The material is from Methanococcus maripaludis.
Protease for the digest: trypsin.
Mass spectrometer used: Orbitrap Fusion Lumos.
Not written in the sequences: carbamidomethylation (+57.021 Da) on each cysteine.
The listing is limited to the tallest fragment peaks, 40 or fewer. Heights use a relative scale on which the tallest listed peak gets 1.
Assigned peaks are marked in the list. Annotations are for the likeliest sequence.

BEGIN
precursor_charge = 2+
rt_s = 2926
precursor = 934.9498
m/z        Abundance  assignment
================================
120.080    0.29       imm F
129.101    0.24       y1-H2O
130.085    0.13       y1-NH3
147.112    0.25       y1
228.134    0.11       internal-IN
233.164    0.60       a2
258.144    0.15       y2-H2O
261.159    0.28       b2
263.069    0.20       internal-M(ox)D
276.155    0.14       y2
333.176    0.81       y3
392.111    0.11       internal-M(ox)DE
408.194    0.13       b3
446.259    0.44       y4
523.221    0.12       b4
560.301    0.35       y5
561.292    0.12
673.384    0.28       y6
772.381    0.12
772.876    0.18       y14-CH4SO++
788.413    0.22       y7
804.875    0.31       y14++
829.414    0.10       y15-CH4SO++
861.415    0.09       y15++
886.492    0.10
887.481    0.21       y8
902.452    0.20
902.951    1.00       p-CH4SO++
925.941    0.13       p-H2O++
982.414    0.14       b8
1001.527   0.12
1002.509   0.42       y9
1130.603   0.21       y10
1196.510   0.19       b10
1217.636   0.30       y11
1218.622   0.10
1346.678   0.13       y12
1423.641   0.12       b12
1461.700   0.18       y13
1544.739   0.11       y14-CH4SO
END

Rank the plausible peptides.
  FLM(ox)DESKDVN(deam)INIGEK (prob. 0.98)

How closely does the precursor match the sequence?
Calculated m/z: 934.9509; error: -1.2 ppm.

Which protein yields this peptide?
S-layer protein (slp, Q6M088), residues 452 to 467.

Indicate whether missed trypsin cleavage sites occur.
1 left uncut: after K7.